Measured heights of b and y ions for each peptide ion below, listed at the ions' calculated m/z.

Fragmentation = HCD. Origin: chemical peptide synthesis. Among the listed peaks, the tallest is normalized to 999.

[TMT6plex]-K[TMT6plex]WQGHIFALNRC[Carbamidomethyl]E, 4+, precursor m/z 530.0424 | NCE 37
	148.060; 30 (y1)
	294.218; 20 (b1(2+))
	308.091; 40 (y2)
	365.887; 120 (b5(3+))
	387.257; 50 (b2(2+))
	403.582; 20 (b6(3+))
	451.287; 260 (b3(2+))
	452.604; 20 (b7(3+))
	464.192; 30 (y3)
	476.284; 20 (b8(3+))
	479.797; 679 (b4(2+))
	510.914; 10 (y12(3+))
	548.327; 999 (b5(2+))
	578.235; 140 (y4)
	587.428; 20 (b1)
	604.869; 60 (b6(2+))
	678.403; 20 (b7(2+))
	691.319; 170 (y5)
	713.922; 10 (b8(2+))
	762.356; 350 (y6)
	901.566; 20 (b3)
	909.425; 330 (y7)
	958.587; 40 (b4)
	1022.509; 40 (y8)

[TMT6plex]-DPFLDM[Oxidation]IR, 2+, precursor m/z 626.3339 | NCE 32
	175.119; 250 (y1)
	288.203; 50 (y2)
	345.197; 999 (b1)
	435.238; 200 (y3)
	442.250; 30 (b2)
	454.239; 10 (y7(2+))
	550.265; 20 (y4)
	589.318; 160 (b3)
	663.349; 20 (y5)
	702.402; 130 (b4)
	810.418; 10 (y6)
	817.429; 689 (b5)
	907.471; 350 (y7)
	964.465; 80 (b6)
	1077.549; 20 (b7)

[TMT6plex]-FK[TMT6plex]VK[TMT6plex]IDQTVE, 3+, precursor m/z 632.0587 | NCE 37
	148.060; 316 (y1)
	247.129; 210 (y2)
	367.752; 105 (b2(2+))
	377.239; 105 (b1)
	417.286; 105 (b3(2+))
	595.915; 263 (b4(2+))
	652.457; 105 (b5(2+))
	709.971; 999 (b6(2+))
	759.469; 158 (y9(2+))
	774.000; 578 (b7(2+))
	824.524; 631 (b8(2+))
	874.058; 53 (b9(2+))

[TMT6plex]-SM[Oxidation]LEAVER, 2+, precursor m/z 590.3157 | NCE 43
	175.119; 999 (y1)
	304.162; 70 (y2)
	317.202; 160 (b1)
	403.230; 40 (y3)
	464.238; 60 (b2)
	474.267; 280 (y4)
	577.322; 40 (b3)
	603.310; 50 (y5)
	706.364; 60 (b4)
	716.394; 70 (y6)
	777.401; 60 (b5)

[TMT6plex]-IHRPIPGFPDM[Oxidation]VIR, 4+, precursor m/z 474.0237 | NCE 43
	175.119; 529 (y1)
	240.660; 10 (b2(2+))
	288.203; 320 (y2)
	318.711; 140 (b3(2+))
	343.254; 170 (b1)
	367.237; 90 (b4(2+))
	373.697; 100 (y6(2+))
	387.271; 280 (y3)
	423.779; 380 (b5(2+))
	472.306; 180 (b6(2+))
	480.313; 110 (b2)
	500.816; 999 (b7(2+))
	534.307; 100 (y4)
	574.351; 140 (b8(2+))
	636.414; 40 (b3)
	649.334; 140 (y5)
	680.390; 100 (b10(2+))
	746.387; 40 (y6)
	846.551; 40 (b5)
	1000.625; 50 (b7)

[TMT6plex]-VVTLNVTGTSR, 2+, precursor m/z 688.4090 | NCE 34
	175.119; 320 (y1)
	262.151; 60 (y2)
	329.239; 999 (b1)
	363.199; 20 (y3)
	420.220; 90 (y4)
	428.307; 490 (b2)
	521.268; 100 (y5)
	529.355; 270 (b3)
	620.336; 70 (y6)
	642.439; 190 (b4)
	734.379; 180 (y7)
	756.482; 390 (b5)
	847.463; 150 (y8)
	855.550; 240 (b6)
	948.511; 410 (y9)
	956.598; 120 (b7)
	1013.619; 50 (b8)
	1047.579; 689 (y10)
	1114.667; 50 (b9)
	1201.699; 60 (b10)

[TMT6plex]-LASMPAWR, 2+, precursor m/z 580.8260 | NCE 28
	175.119; 999 (y1)
	343.254; 749 (b1)
	361.198; 70 (y2)
	414.291; 270 (b2)
	501.323; 260 (b3)
	529.288; 240 (y4)
	632.364; 699 (b4)
	660.329; 80 (y5)
	729.417; 30 (b5)
	747.361; 230 (y6)
	800.454; 669 (b6)
	818.398; 539 (y7)
	986.533; 230 (b7)

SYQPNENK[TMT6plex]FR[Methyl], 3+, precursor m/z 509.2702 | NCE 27
	189.135; 20 (y1)
	251.103; 80 (b2)
	379.161; 40 (b3)
	404.256; 30 (y4(2+))
	468.777; 10 (y5(2+))
	525.798; 40 (y6(2+))
	574.325; 999 (y7(2+))
	638.354; 210 (y8(2+))

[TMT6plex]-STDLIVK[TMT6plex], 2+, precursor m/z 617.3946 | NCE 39
	317.202; 180 (b1)
	376.276; 569 (y1)
	418.250; 100 (b2)
	475.344; 490 (y2)
	533.277; 999 (b3)
	588.428; 230 (y3)
	646.361; 539 (b4)
	701.512; 420 (y4)
	759.445; 549 (b5)
	816.539; 90 (y5)
	858.513; 220 (b6)
	917.587; 100 (y6)

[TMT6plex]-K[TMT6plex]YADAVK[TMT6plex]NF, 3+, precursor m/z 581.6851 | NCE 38
	294.218; 140 (b1(2+))
	375.749; 140 (b2(2+))
	411.268; 140 (b3(2+))
	468.781; 999 (b4(2+))
	504.300; 240 (b5(2+))
	553.834; 140 (b6(2+))
	587.428; 50 (b1)
	637.387; 200 (y3)
	736.456; 90 (y4)
	807.493; 290 (y5)
	922.520; 70 (y6)
	936.555; 70 (b4)
	993.557; 50 (y7)
	1007.593; 120 (b5)
	1106.661; 60 (b6)
	1156.620; 60 (y8)

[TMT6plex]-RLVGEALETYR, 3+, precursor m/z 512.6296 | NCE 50
	175.119; 999 (y1)
	193.639; 519 (b1(2+))
	250.181; 50 (b2(2+))
	299.716; 30 (b3(2+))
	328.226; 110 (b4(2+))
	338.182; 180 (y2)
	386.271; 170 (b1)
	392.748; 889 (b5(2+))
	428.266; 500 (b6(2+))
	439.230; 450 (y3)
	484.808; 180 (b7(2+))
	499.355; 40 (b2)
	549.329; 100 (b8(2+))
	568.273; 370 (y4)
	598.424; 20 (b3)
	655.445; 70 (b4)
	681.357; 190 (y5)
	752.394; 160 (y6)
	784.488; 390 (b5)
	855.525; 180 (b6)
	881.436; 20 (y7)
	938.458; 90 (y8)
	968.609; 30 (b7)
	1037.526; 20 (y9)
	1150.610; 30 (y10)

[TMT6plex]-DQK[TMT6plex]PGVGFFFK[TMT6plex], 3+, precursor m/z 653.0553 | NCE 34
	345.197; 689 (b1)
	376.276; 450 (y1)
	415.760; 999 (b3(2+))
	464.287; 120 (b4(2+))
	473.256; 170 (b2)
	492.798; 480 (b5(2+))
	523.344; 599 (y2)
	542.332; 769 (b6(2+))
	564.326; 110 (y8(2+))
	570.843; 589 (b7(2+))
	644.377; 769 (b8(2+))
	670.413; 509 (y3)
	717.911; 490 (b9(2+))
	742.955; 210 (y9(2+))
	791.445; 250 (b10(2+))
	806.984; 490 (y10(2+))
	817.481; 160 (y4)
	830.514; 210 (b3)
	874.502; 739 (y5)
	973.571; 110 (y6)
	1127.645; 689 (y8)

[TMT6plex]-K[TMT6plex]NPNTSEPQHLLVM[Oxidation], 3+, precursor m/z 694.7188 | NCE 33
	166.053; 290 (y1)
	265.122; 140 (y2)
	294.218; 20 (b1(2+))
	351.239; 60 (b2(2+))
	378.206; 50 (y3)
	427.234; 40 (y7(2+))
	456.787; 40 (b4(2+))
	491.290; 20 (y4)
	507.311; 50 (b5(2+))
	550.827; 70 (b6(2+))
	587.428; 30 (b1)
	615.348; 470 (b7(2+))
	628.349; 20 (y5)
	663.875; 220 (b8(2+))
	701.471; 40 (b2)
	727.904; 999 (b9(2+))
	756.407; 10 (y6)
	796.433; 120 (b10(2+))
	852.975; 30 (b11(2+))
	853.460; 60 (y7)
	909.517; 10 (b12(2+))
	1229.689; 30 (b7)